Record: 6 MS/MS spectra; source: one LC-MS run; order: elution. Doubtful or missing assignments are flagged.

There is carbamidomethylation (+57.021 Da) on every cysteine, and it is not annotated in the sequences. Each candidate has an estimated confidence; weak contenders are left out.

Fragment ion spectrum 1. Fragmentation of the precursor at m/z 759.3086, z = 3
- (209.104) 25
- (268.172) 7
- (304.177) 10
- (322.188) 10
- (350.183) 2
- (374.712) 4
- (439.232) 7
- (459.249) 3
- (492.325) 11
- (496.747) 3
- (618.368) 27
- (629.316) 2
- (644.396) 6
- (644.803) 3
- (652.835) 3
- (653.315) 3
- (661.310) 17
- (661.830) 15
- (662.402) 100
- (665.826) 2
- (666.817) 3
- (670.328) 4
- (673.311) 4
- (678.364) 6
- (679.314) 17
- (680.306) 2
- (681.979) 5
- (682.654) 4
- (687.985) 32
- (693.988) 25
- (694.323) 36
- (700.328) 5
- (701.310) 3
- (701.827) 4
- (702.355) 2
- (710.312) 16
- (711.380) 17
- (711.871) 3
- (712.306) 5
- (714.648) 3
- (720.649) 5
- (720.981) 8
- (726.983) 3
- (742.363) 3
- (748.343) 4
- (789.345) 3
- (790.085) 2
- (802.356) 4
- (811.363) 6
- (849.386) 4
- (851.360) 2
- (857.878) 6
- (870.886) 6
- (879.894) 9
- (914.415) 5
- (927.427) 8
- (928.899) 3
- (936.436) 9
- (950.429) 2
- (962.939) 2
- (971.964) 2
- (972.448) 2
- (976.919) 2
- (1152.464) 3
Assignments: b_2 (209.104), b_3-H2O (304.177), b_3 (322.188), y_5++ (374.712), y_6++ (439.232), b_4 (459.249), y_7++ (496.747), b_7 (748.343), b_8 (849.386), b_9 (950.429)
Peptide: HAIHSSDTTS[+79.9663]S[+79.9663]DEER[+6.0201]FER[+6.0201]
Posterior probability: 70%
Runners-up: HAIHSSDTT[+79.9663]SS[+79.9663]DEER[+6.0201]FER[+6.0201] (confidence 5%)
Positional isomers that this scan does not fully resolve.

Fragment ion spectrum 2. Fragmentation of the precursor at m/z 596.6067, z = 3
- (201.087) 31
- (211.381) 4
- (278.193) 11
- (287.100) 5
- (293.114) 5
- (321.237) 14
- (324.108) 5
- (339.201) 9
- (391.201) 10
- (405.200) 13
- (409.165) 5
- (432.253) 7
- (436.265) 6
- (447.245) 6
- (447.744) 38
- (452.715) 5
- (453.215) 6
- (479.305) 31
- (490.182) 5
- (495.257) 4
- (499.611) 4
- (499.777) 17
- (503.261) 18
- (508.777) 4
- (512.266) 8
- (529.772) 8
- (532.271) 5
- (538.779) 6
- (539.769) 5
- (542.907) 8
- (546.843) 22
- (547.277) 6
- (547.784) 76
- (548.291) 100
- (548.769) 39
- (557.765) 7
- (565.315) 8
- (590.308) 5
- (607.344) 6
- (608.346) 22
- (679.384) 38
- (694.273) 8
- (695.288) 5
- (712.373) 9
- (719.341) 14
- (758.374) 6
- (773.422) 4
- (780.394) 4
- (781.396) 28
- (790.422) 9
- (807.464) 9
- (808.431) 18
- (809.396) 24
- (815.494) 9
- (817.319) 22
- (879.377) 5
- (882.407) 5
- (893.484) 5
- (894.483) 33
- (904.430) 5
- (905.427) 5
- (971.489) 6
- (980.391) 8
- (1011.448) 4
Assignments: b_6++ (409.165), y_4 (479.305), b_5-H3PO4 (590.308), y_5 (608.346), y_6 (679.384), b_6-H3PO4 (719.341), y_7-H2O (790.422), y_7 (808.431), b_6 (817.319), b_7-H3PO4 (882.407), y_8 (971.489), b_7 (980.391), b_8-H3PO4 (1011.448)
Peptide: TQR[+6.0201]S[+79.9663]EEYEAEGQLR[+6.0201]
Posterior probability: 60%
Runners-up: T[+79.9663]QR[+6.0201]SEEYEAEGQLR[+6.0201] (confidence 25%)
Positional isomers that this scan does not fully resolve.
Taxon: Homo sapiens

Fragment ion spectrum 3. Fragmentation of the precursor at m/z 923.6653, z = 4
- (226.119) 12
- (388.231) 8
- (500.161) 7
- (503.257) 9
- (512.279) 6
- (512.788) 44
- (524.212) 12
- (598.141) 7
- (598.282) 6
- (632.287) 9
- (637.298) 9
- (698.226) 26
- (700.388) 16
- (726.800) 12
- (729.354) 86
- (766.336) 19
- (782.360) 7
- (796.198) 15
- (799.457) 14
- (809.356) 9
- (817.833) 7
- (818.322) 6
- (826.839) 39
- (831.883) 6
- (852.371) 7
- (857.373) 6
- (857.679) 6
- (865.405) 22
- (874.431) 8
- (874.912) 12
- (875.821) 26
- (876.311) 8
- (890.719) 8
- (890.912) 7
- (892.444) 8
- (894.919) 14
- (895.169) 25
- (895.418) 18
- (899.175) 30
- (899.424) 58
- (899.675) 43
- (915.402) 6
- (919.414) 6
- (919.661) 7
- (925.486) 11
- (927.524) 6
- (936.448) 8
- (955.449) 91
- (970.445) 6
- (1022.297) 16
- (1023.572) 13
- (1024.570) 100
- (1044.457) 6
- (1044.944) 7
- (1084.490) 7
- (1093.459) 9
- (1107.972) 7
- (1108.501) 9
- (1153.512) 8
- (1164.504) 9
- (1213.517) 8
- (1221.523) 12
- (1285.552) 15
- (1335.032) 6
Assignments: y_8++ (512.788), b_5 (524.212), b_12-H3PO4++ (632.287), b_6 (637.298), y_5 (700.388), b_7 (766.336), y_6 (799.457), b_8 (865.405), precursor-H3PO4++++ (899.175), precursor-H3PO4++++ isotope (899.424), precursor-H3PO4++++ 2nd isotope (899.675), y_22+++ (919.414), y_7 (927.524), b_9 (936.448), y_8 (1024.570), b_21-H3PO4++ (1164.504), b_22-H3PO4++ (1221.523), b_23-H3PO4++ (1285.552)
Peptide: AAEHDLEVAS[+79.9663]EEEQER[+6.0201]EGSENNQPQVEEER[+6.0201]K[+4.0251]
Posterior probability: 60%
Runners-up: AAEHDLEVASEEEQER[+6.0201]EGS[+79.9663]ENNQPQVEEER[+6.0201]K[+4.0251] (confidence 30%)
Positional isomers that this scan does not fully resolve.
Taxon: Homo sapiens

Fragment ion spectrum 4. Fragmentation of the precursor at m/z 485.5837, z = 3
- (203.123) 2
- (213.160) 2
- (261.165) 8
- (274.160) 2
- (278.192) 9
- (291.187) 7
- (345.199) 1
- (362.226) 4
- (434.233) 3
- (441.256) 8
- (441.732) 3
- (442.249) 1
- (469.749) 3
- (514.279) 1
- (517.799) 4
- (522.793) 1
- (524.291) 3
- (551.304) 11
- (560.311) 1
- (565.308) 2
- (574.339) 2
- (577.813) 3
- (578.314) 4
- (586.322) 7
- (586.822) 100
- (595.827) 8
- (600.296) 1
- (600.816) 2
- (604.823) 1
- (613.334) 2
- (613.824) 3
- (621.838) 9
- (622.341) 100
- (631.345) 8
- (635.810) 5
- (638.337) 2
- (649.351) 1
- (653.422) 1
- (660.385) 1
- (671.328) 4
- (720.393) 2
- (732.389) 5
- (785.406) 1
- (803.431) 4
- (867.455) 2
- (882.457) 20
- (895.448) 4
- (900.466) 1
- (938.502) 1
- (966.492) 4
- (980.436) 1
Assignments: y_2-NH3 (261.165), y_2 (278.192), AGR[+6.0201] internal (291.187), AAGR[+6.0201] internal (362.226), y_3 (441.256), y_7-H3PO4++ (441.732), y_8-H3PO4++ (522.793), y_4-H3PO4 (524.291), y_9-H3PO4++ (551.304), y_10-H3PO4++ (586.822), y_9++ (600.296), y_11-H3PO4++ (622.341), y_10++ (635.810), y_5-H3PO4 (638.337), y_11++ (671.328), y_6-H3PO4 (785.406), y_7-H3PO4 (882.457), y_7 (980.436)
Peptide: LAAGR[+6.0201]PFNT[+79.9663]YPR[+6.0201]
Posterior probability: 99%
Error: +1.6 ppm
Taxon: Homo sapiens
Stretches of unproven order: G4-R5, P6-T9, P11-R12

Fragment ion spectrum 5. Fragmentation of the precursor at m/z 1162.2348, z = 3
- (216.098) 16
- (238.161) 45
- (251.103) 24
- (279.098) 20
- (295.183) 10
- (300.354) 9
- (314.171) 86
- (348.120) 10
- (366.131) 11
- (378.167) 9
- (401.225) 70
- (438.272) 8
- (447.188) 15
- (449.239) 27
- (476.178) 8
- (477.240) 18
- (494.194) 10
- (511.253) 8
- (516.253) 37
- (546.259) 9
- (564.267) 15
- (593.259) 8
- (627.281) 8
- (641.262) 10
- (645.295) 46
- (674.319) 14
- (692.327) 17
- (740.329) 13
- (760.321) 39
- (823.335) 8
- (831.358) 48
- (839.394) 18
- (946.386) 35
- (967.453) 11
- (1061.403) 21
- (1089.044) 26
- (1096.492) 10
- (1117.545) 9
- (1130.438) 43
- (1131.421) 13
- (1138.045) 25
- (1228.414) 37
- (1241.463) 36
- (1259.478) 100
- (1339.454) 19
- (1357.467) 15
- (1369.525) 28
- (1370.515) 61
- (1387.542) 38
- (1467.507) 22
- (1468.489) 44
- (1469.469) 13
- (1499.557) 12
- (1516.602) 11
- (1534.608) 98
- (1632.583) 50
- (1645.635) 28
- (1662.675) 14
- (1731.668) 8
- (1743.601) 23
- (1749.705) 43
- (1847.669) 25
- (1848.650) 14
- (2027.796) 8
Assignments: y_23-H3PO4++ (1089.044), y_12 (1117.545), y_23++ (1138.045)
Peptide: EAPLGVAISSN[+0.9840]GLPPAS[+79.9663]PLGQSDKPSGADALQSSGK
Posterior probability: 60%

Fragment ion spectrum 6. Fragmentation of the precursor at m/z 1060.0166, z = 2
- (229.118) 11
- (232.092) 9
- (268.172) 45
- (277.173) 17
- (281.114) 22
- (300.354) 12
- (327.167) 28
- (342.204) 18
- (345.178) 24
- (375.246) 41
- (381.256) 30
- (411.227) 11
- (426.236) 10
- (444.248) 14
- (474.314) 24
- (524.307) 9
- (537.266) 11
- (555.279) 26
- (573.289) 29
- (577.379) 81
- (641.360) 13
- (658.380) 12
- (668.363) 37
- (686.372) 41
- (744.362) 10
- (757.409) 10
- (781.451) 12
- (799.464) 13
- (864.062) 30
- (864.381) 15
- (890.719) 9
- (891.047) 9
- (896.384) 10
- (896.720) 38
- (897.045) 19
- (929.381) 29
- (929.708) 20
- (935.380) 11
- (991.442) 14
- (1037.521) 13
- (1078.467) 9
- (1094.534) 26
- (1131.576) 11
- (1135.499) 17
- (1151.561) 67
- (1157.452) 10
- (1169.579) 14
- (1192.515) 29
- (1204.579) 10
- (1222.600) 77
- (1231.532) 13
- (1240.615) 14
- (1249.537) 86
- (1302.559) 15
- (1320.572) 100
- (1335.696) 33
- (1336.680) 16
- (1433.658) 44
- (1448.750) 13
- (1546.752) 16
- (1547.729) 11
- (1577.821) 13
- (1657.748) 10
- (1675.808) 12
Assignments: VE internal (229.118), b_3 (232.092), y_2 (268.172), b_4-H2O (327.167), IVE internal (342.204), b_4 (345.178), y_3 (381.256), b_5-H2O (426.236), b_5 (444.248), b_6-H2O (555.279), b_6 (573.289), y_5 (577.379), a_7 (658.380), b_7-H2O (668.363), b_7 (686.372), b_8-H2O (781.451), b_8 (799.464), y_8 (991.442), y_10-H3PO4 (1037.521), y_9 (1078.467), y_11-H3PO4 (1094.534), y_10 (1135.499), y_12-H3PO4 (1151.561), y_11 (1192.515), y_13-H3PO4 (1222.600), y_12-H2O (1231.532), y_12 (1249.537), y_13-H2O (1302.559), y_13 (1320.572), y_14-H3PO4 (1335.696), y_14 (1433.658), y_15-H3PO4 (1448.750), y_15 (1546.752), y_16-H3PO4 (1577.821), y_16 (1675.808)
Peptide: SGSIVELIAGGGSSCS[+79.9663]PVLSR[+6.0201]
Posterior probability: 90%
Runners-up: SGSIVELIAGGGSS[+79.9663]CSPVLSR[+6.0201] (confidence 5%)
Positional isomers that this scan does not fully resolve.
Error: +3.0 ppm
Taxon: Homo sapiens
Stretches of unproven order: S1-S3, S14-S16, P17-V18, S20-R21

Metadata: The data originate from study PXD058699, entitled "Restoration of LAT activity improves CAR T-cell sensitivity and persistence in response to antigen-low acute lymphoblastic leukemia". The sample originates from Homo sapiens. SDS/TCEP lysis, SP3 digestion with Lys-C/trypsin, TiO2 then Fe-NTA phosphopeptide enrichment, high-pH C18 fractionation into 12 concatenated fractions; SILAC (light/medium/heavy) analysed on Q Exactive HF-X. Conditions of this sample: strain: Jurkat (CD22BBz CAR clone) co-incubated with NALM6; material: cells; time: 15 min co-incubation; extract: phosphopeptides (TiO2 and Fe-NTA enrichment); fraction: high pH fraction 6. Proteolytic enzyme: trypsin. The instrument was Q Exactive HF-X, and the fragmentation method was HCD.